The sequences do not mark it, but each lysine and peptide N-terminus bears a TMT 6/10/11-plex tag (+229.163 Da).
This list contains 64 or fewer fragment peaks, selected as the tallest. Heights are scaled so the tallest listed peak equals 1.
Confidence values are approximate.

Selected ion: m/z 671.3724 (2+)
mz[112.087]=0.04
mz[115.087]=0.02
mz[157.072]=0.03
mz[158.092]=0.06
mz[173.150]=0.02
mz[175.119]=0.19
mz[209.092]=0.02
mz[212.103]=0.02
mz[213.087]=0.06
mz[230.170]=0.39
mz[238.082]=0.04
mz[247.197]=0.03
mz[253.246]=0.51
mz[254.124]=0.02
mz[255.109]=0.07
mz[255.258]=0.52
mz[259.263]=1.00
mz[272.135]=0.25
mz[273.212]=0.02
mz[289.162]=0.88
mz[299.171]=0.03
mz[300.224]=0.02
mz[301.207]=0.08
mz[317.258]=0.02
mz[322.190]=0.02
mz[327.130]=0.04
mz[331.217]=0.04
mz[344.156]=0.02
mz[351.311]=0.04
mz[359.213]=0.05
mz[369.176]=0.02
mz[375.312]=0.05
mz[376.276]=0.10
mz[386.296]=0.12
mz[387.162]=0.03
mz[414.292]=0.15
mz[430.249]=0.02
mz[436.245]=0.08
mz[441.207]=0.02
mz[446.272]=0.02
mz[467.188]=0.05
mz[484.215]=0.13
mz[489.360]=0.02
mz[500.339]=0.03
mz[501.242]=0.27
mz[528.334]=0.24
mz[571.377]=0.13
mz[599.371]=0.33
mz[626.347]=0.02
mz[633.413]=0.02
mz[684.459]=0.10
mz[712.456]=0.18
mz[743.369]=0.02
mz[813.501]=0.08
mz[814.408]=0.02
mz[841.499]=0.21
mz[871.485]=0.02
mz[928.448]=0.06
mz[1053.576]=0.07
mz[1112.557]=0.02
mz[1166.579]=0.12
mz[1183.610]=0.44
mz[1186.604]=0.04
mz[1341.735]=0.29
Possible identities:
1) AIGAGEIPDNR: 0.75
Peak labels: {"y1": 175.119, "y2": 289.162, "y4": 501.242, "y6": 743.369, "y9": 928.448, "b1": 301.207, "b2": 414.292, "b5": 599.371, "b7": 841.499, "b9": 1053.576, "y1-NH3": 158.092, "y2-NH3": 272.135, "y3-NH3": 387.162, "y4-NH3": 484.215, "a1": 273.212, "a2": 386.296, "a5": 571.377, "a7": 813.501, "parent": 1341.735, "internal IGAG": 299.171, "internal PDN": 327.130, "imm(R-NH3)": 112.087, "intact tag": 230.170}

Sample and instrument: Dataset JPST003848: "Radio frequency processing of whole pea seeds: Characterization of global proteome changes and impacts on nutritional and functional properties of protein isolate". The analysed material came from Lathyrus oleraceus subsp. oleraceus. The proteins underwent trypsin digestion. The data come from Q Exactive.